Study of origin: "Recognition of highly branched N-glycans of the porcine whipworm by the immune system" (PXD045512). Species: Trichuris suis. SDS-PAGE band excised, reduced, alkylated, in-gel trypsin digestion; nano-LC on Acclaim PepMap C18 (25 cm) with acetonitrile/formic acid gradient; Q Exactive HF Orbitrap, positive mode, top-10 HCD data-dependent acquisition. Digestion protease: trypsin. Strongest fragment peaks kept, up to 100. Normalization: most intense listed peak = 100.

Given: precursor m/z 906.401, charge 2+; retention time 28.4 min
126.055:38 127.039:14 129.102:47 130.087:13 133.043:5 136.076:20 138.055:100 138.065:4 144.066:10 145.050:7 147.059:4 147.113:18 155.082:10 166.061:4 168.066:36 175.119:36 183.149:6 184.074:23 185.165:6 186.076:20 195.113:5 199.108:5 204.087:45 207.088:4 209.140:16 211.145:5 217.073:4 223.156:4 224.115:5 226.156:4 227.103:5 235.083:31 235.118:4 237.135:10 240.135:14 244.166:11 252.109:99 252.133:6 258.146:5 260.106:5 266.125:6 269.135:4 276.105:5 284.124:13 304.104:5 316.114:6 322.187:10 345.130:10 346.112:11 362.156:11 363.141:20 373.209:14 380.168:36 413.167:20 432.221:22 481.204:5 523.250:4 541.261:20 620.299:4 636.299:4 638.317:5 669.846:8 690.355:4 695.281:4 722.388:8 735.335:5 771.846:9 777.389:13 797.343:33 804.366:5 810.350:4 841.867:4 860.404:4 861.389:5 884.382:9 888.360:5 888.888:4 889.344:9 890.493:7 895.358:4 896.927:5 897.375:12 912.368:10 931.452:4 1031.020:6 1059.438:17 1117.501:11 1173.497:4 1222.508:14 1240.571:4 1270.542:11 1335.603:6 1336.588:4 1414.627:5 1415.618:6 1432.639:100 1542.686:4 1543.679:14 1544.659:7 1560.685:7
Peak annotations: 175.119 [y(1)]; 432.221 [y(3)]; 797.343 [y(6)]; 912.368 [y(7)]; 1059.438 [y(8)]; 1222.508 [y(9)]; 1432.639 [y(11)]; 1560.685 [y(12)]; 252.109 [b(2)]; 380.168 [b(3)]; 1414.627 [y(11)-H2O]; 1415.618 [y(11)-NH3]; 1542.686 [y(12)-H2O]; 1543.679 [y(12)-NH3]; 771.846 [y(12)-H2O++]; 235.083 [b(2)-NH3]; 362.156 [b(3)-H2O]; 363.141 [b(3)-NH3]; 224.115 [a(2)]; 636.299 [internal-PLYFD]; 136.076 [imm Y]
Potential peptides:
- NHQPLYFDYSDQER, 99%
Formula: C80H110N22O27; Calculated monoisotopic mass: 1810.7911 Da; Intensity explained: 38%; Cleavages seen: 8 of 13; Neutral mass: 1810.787 Da